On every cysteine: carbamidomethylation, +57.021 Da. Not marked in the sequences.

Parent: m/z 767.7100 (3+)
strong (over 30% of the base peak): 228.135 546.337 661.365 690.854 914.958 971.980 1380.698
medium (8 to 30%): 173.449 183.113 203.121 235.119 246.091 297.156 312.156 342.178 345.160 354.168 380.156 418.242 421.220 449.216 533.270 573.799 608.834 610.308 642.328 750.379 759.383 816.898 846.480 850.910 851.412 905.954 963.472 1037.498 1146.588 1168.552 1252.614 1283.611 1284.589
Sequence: GAVMNPVDHPHGGGEGKN[+0.9840]SVGRK
Conf.: 0.98
PTMs: deamidation on N18
Monoisotopic mass: 2300.1080 Da
Intensity explained: 72%
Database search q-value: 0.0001
Protein: Large ribosomal subunit protein uL2 (rplB, Q8RIF8)
Order taken from the database: G1-V3, P6-V7, G12-E15, G16-K17, S19-K23
Assignments: 546.34 = y5, 661.37 = y6, 846.48 = y8, 1146.59 = y12, 573.80 = y12++, 642.33 = y13++, 1380.70 = y14, 690.85 = y14++, 759.38 = y15++, 816.90 = y16++, 914.96 = y18++, 971.98 = y19++, 1037.50 = y20++, 228.14 = b3, 750.38 = y15-H2O++, 905.95 = y18-H2O++, 963.47 = y19-NH3++, 235.12 = int HP, 246.09 = int MN, 312.16 = int PVD, 345.16 = int VMN, 449.22 = int PVDH

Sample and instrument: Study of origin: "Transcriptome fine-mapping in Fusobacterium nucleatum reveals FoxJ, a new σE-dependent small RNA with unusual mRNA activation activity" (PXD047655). Species of origin: Fusobacterium nucleatum subsp. nucleatum ATCC 23726. Sample details: strain: ATCC 23726; material: cells; genome: NZ_CP028109.1. Protease used: trypsin. The fragmentation method was HCD, and the measurements were made on Orbitrap Fusion.